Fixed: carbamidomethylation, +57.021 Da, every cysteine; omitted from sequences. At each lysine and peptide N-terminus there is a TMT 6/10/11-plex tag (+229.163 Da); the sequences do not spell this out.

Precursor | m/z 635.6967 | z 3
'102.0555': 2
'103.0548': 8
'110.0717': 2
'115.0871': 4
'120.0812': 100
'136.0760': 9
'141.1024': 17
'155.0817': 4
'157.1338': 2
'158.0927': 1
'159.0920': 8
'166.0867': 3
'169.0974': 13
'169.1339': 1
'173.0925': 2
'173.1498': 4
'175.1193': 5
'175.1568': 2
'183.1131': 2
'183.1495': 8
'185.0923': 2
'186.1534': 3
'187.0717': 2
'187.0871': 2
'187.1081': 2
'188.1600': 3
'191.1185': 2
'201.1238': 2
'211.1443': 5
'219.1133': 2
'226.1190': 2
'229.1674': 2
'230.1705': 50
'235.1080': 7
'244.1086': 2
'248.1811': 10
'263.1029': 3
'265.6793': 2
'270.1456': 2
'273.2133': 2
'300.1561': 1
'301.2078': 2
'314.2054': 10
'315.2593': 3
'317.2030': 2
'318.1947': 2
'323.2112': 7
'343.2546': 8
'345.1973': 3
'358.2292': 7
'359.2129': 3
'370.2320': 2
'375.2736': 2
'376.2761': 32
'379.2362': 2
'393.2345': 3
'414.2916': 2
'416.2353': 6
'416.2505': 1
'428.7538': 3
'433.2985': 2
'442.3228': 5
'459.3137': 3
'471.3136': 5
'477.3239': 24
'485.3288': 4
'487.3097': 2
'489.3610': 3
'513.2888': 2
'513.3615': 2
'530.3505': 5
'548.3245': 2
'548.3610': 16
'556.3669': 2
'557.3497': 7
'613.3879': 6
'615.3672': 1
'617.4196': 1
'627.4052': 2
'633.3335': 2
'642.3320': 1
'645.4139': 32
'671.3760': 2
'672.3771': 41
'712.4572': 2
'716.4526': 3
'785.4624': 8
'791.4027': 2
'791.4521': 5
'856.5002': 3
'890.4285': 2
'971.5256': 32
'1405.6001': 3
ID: LVDDIADFAAPATK - 0.99
Intensity explained: 71%
Cleavages seen: 12 of 13
Organism: Emiliania huxleyi
Measured neutral mass: 1904.068 Da
Stretches of unproven order: F8-A9
Matched peaks: 120.0812 [Imm-F]; 230.1705 [whole tag]; 672.3771 [b4]; 645.4139 [y4]; 971.5256 [b7]; 376.2761 [y1]; 477.3239 [y2]; 141.1024 [int. AP-CO]; 548.3610 [y3]; 169.0974 [int. AP]; 314.2054 [y4-H2O++]; 343.2546 [b1]; 785.4624 [b5]; 235.1080 [int. DF-CO]; 323.2112 [y4++]; 557.3497 [b3]; 530.3505 [y3-H2O]; 442.3228 [b2]; 155.0817 [int. AT-H2O]; 315.2593 [a1]; 263.1029 [int. DF]; 716.4526 [y5]; 856.5002 [b6]; 459.3137 [y2-H2O]; 191.1185 [int. FA-CO]; 270.1456 [int. PAT]; 219.1133 [int. FA]; 187.0717 [int. AD]; 627.4052 [y4-H2O]; 265.6793 [y3-H2O++]; 173.0925 [int. AT]; 300.1561 [int. DIA]

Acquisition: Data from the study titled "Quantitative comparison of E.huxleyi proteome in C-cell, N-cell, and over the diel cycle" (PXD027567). This sample is of Emiliania huxleyi origin. The protease here was trypsin. The measurements used Q Exactive HF as the mass spectrometer and HCD for fragmentation.